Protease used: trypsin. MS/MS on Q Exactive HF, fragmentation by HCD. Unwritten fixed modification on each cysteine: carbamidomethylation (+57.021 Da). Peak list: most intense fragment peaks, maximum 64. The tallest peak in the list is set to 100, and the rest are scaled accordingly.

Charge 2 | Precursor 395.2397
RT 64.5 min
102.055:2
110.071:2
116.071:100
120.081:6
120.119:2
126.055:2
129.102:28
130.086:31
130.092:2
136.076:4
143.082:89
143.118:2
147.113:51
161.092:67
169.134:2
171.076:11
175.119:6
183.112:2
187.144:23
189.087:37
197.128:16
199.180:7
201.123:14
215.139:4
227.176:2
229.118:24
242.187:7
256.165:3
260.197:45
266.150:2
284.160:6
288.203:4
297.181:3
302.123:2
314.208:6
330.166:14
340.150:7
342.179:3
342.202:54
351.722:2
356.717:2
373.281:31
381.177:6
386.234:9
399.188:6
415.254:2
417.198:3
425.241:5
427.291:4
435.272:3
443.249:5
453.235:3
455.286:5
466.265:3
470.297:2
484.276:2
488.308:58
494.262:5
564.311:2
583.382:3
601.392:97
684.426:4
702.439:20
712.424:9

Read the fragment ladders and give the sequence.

The precursor appears at m/z 395.2397 with charge 2+; its neutral mass is 788.465 Da.

In the y series, reading runs from the C-terminus and begins at water plus a proton (19.018):
y1 147.113: +128.095 = K
y2 260.197: +113.084 = L/I
y3 373.281: +113.084 = L/I
y4 488.308: +115.027 = D
y5 601.392: +113.084 = L/I
y6 702.439: +101.047 = T
Beyond the last y ion, up to the whole peptide (MH+): 87.03 = S

b ions, from the N-terminus, starting at a proton (1.007):
b2 189.087: +188.080 = possibly G + M, or S + T (order not shown)
b4 417.198: +228.111 = possibly D + L/I, or E + V, or M + P (order not shown)
Last b ion to whole peptide (MH+, less water): 354.26 = a gap, left open

The matched sequence, STLDLLK, has a theoretical mass of 788.464 Da. The masses do not tell L from I, so that choice is not read from the ladders.

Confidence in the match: almost certain
Explained peaks: y5 = 601.392 | a2 = 161.092 | y4 = 488.308 | int. LDL = 342.202 | y1 = 147.113 | y2 = 260.197 | b2 = 189.087 | y3 = 373.281 | y1-NH3 = 130.086 | y1-H2O = 129.102 | int. LD = 229.118 | int. TL-CO = 187.144 | y6 = 702.439 | int. TL-H2O = 197.128 | int. LD-CO = 201.123 | int. TLD = 330.166 | b2-H2O = 171.076 | parent-H2O^2 = 386.234 | int. LL-CO = 199.180 | y2-H2O = 242.187 | b4-H2O = 399.188 | b3-H2O = 284.160 | int. LDLL = 455.286 | int. TLDL = 443.249 | int. TL = 215.139 | y6-H2O = 684.426 | b4 = 417.198 | y5-H2O = 583.382 | y4-H2O = 470.297 | y6^2 = 351.722 | int. LL = 227.176